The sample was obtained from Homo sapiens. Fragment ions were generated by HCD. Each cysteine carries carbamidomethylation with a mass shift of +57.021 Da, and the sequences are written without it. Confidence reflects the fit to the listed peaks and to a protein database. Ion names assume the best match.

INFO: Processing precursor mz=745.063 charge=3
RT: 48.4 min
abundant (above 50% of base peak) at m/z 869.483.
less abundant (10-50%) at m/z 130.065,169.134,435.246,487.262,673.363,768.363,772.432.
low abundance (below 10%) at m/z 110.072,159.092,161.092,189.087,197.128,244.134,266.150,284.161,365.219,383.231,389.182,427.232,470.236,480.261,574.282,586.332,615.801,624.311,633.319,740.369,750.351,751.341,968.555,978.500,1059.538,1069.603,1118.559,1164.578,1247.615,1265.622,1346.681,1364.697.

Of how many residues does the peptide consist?
21 amino acid residues.

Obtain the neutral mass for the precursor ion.
2232.167 Da. Working: subtract the proton mass 1.00728 from the m/z, then multiply by 3.

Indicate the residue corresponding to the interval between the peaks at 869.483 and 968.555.
A residue mass of 99.068, that of valine (V), matches the observed gap of 99.072.

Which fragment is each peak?
110.072: imm(H), 159.092: imm(W), 161.092: a2, 169.134: int VP-CO, 189.087: b2, 197.128: int VP, 244.134: y5++, 266.150: int PVS-H2O, 284.161: int PVS, 383.231: int VPVS, 435.246: y9++, 470.236: y5-NH3, 487.262: y5, 574.282: b10-NH3++, 586.332: y6, 624.311: b11-H2O++, 633.319: b11++, 673.363: y7, 740.369: a7, 750.351: b7-H2O, 751.341: b7-NH3, 768.363: b7, 772.432: y8, 869.483: y9, 968.555: y10, 978.500: b9, 1069.603: y11, 1164.578: b10, 1247.615: b11-H2O, 1265.622: b11, 1346.681: b12-H2O, 1364.697: b12

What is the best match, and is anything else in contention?
TSNNTLHPLWTVPVSVPGGTR, probability 99%

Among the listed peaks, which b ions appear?
b2, b7, b9, b10, b11 and b12.